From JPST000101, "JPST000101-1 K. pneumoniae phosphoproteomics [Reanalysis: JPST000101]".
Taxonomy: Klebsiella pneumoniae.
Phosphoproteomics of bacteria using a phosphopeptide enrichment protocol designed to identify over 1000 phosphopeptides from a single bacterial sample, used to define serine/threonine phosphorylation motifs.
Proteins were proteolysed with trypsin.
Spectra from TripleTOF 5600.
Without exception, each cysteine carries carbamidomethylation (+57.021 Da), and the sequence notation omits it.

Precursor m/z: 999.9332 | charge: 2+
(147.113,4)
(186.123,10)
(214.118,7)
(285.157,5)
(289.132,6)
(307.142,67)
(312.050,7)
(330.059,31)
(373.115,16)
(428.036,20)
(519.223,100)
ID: NVAGM(ox)ENANSTEFVPDCK
Confidence: fairly confident, 90%
Modified residues: oxidation on M5 | Formula: C81H127N23O32S2 | Theoretical neutral mass: 1997.8459 Da | Error: +3.0 ppm | Cleavages seen: 5 of 17 | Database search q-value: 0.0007 | Protein: CTP synthase (pyrG, A6TD54) | Location: 392-409 | Protein's organism: Klebsiella pneumoniae | Observed mass: 1997.852 Da
What each peak is:
147.11 → y1 +K
307.14 → y2 +C
519.22 → y4 +PD
214.12 → b2 +NV
285.16 → b3 +A
289.13 → y2-H2O
186.12 → a2
373.12 → int(PDC)